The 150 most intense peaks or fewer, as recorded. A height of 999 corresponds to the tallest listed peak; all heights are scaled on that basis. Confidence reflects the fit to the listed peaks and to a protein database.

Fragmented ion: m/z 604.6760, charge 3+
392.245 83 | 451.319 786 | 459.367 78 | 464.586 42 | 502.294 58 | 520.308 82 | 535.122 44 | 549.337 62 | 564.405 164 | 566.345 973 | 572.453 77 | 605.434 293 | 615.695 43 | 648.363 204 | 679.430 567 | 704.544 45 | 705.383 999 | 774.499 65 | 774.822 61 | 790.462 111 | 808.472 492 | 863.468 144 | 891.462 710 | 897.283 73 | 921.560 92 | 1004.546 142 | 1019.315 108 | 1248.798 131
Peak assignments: 451.319 y1+ +K[TMTpro]; 566.345 y2+ +D; 679.430 y3+ +I; 808.472 y4+ +E; 921.560 y5+ +L; 392.245 b1+ +[TMTpro]-S; 520.308 b2+ +Q; 648.363 b3+ +Q; 705.383 b4+ +G; 891.462 b5+ +W; 1004.546 b6+ +L; 790.462 y4-H2O+; 502.294 b2-H2O+; 863.468 a5+
Call: [TMTpro]-SQQGWLEIDK[TMTpro]
Chance of being right: 0.99
Molecular formula: C69[13C]14H132N16[15N]4O24
Monoisotopic mass: 1811.0074 Da
Explained intensity: 81%
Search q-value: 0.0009
Protein's organism: Homo sapiens
Precursor neutral mass: 1811.006 Da
Stretches of unproven order: none

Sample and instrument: The sample was prepared from Homo sapiens. Experimental condition: run type: fraction series; extract: whole proteome (no phospho-enrichment); tmt channels: vehicle (DMSO) or ALK inhibitor (AL1), monoculture or coculture with fibroblasts, 4 replicates each; fraction: 15. The protein sample was treated with trypsin for digestion. Instrument for these spectra: Q Exactive.